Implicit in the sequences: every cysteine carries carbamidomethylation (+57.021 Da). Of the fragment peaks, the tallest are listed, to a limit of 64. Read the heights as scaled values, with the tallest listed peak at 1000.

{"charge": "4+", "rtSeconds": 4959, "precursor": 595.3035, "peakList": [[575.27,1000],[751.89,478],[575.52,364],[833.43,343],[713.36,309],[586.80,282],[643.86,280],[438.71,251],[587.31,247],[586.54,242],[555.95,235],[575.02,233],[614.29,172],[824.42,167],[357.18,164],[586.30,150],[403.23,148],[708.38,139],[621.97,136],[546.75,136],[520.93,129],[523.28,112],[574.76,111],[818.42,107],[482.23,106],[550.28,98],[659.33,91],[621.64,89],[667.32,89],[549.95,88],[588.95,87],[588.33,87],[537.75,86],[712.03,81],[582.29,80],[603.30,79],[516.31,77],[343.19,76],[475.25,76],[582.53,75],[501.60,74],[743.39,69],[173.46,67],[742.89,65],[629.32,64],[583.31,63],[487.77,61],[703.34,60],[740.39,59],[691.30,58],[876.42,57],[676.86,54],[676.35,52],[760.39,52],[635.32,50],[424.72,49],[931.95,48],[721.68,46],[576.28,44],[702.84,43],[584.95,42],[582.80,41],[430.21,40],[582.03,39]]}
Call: ARQEEVYSELQARETLEQAK, firm, 99%
Modifications: none
Molecular formula: C100H164N30O37
Theoretical neutral mass: 2377.1874 Da
Share of listed intensity explained: 49%
Source protein: Plectin (Plec, Q9QXS1)
Position in protein: 3363-3382
Residues the ladder does not order: A1-E5, E14-L16, E17-K20
Explained peaks: 475.25 is y4+, 818.42 is y7+, 487.77 is y8++, 523.28 is y9++, 587.31 is y10++, 643.86 is y11++, 708.38 is y12++, 751.89 is y13++, 501.60 is y13+++, 833.43 is y14++, 555.95 is y14+++, 614.29 is b5+, 713.36 is b6+, 357.18 is b6++, 876.42 is b7+, 438.71 is b7++, 482.23 is b8++, 546.75 is b9++, 603.30 is b10++, 667.32 is b11++, 702.84 is b12++, 520.93 is b13+++, 635.32 is b16+++, 742.89 is y13-H2O++, 824.42 is y14-H2O++, 537.75 is b9-H2O++, 703.34 is b12++ M+1, 743.39 is y13-H2O++ M+1

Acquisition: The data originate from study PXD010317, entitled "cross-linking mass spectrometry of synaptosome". The sample analysed here came from Mus musculus. Cross-linking mass spectrometry with the MS-cleavable cross-linker DSSO was used to map protein-protein interactions and complex architecture in synaptosome and microsome fractions from mouse hippocampus and cerebellum. Each preparation was fractionated by strong cation exchange and the later, higher-charged fractions were analysed by LC-MS. Synaptosomes/microsomes isolated by sucrose-gradient centrifugation, cross-linked with 1 mM DSSO, reduced, alkylated, Lys-C/trypsin digested, SCX fractionated; C18 reversed-phase LC on Orbitrap with CID-MS2-MS3-ETD-MS2 acquisition. The sample: run type: fraction series; strain: C57BL/6; material: hippocampus; extract: synaptosome fraction; treatment: DSSO cross-linking; fraction: SCX fraction 19. Proteins were digested with trypsin. These are CID spectra acquired on LTQ Orbitrap Elite.